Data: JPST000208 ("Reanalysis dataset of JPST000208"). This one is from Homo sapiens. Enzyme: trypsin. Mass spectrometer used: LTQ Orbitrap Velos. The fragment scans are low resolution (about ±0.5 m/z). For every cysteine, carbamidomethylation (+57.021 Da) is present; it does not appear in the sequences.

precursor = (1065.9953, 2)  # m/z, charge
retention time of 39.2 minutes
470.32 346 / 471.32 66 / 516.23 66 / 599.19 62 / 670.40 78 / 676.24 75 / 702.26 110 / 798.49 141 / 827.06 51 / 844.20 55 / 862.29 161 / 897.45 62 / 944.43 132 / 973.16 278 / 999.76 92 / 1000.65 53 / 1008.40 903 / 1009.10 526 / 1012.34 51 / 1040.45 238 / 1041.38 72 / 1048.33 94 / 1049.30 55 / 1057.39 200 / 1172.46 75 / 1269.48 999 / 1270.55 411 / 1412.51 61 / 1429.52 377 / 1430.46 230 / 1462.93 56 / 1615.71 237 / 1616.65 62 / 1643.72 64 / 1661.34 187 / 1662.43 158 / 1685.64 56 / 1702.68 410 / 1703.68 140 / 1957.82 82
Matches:
- DAGGKSWCPDCVQAEPVVR (high, 99%)
Molecular formula: C89H139N27O30S2 | Precursor mass error: +6.5 ppm | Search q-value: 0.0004 | Protein's organism: Homo sapiens | Measured neutral mass: 2129.976 Da | Order not fixed by the main ion series: G4-K5, D10-C11, P16-R19
What each peak is: 470.32 y4, 599.19 y5, 670.40 y6, 798.49 y7, 897.45 y8, 1172.46 y10, 1269.48 y11, 1429.52 y12, 1615.71 y13, 1702.68 y14, 944.43 y16²⁺, 973.16 y17²⁺, 1008.40 y18²⁺, 516.23 b6, 702.26 b7, 862.29 b8, 1661.34 b15, 1040.45 y9-NH3, 1412.51 y12-NH3, 1685.64 y14-NH3, 844.20 b8-H2O, 1643.72 b15-H2O, 471.32 y4 M+1, 1041.38 y9-NH3 M+1, 1270.55 y11 M+1, 1430.46 y12 M+1, 1616.65 y13 M+1, 1662.43 b15 M+1, 1703.68 y14 M+1